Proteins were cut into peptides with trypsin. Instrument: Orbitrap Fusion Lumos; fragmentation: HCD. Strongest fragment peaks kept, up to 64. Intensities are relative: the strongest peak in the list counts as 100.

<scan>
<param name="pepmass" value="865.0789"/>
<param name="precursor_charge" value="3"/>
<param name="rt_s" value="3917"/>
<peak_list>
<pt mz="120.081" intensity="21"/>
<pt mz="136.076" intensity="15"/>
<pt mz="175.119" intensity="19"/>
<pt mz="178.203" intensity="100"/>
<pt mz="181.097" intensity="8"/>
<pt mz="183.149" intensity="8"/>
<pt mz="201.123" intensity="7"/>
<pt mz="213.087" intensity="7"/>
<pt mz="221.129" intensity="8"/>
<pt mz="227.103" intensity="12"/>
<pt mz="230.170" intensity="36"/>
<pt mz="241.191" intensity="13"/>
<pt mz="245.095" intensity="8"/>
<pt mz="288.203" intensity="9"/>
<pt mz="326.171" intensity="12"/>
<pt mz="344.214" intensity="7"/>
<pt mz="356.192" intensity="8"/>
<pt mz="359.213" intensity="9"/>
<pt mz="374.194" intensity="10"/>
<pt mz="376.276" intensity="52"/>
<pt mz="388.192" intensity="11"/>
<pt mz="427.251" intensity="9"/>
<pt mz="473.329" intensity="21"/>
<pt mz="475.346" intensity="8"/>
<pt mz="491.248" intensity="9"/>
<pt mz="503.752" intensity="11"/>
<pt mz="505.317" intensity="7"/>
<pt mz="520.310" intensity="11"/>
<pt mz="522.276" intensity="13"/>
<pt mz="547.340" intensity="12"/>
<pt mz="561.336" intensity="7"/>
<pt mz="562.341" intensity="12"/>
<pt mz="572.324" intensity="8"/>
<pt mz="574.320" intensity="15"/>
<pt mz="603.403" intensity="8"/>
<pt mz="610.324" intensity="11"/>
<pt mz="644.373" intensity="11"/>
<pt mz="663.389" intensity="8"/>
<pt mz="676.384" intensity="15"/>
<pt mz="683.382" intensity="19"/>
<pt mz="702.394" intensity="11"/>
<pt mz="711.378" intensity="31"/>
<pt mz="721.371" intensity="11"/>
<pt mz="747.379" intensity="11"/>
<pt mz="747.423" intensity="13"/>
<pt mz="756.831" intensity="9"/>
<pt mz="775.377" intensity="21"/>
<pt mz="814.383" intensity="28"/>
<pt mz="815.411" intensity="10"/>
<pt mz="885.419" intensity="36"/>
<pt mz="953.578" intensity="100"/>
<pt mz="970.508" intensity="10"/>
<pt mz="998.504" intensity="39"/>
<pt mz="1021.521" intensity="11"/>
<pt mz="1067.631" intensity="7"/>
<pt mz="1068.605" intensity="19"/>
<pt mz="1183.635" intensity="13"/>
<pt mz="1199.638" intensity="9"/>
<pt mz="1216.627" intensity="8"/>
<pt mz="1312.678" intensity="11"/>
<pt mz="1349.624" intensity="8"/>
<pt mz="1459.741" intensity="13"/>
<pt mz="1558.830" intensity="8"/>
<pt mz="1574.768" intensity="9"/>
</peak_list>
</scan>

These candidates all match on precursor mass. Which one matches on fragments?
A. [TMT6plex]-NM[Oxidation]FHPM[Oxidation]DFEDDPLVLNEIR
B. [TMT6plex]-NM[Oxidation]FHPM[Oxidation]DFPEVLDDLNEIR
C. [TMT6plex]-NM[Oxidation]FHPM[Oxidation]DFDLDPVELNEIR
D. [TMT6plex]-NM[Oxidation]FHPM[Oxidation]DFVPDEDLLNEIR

It is A, [TMT6plex]-NM[Oxidation]FHPM[Oxidation]DFEDDPLVLNEIR.

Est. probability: 0.99
Explained peaks: 175.12 is y1, 288.20 is y2, 644.37 is y5, 953.58 is y8, 1068.61 is y9, 1183.64 is y10, 1312.68 is y11, 1459.74 is y12, 1574.77 is y13, 344.21 is b1, 491.25 is b2, 775.38 is b4, 388.19 is b4++, 721.37 is y12-H2O++, 427.25 is b2-CH4SO, 574.32 is b3-CH4SO, 711.38 is b4-CH4SO, 610.32 is a3, 747.38 is a4, 326.17 is internal DPL, 120.08 is Imm-F, 230.17 is whole tag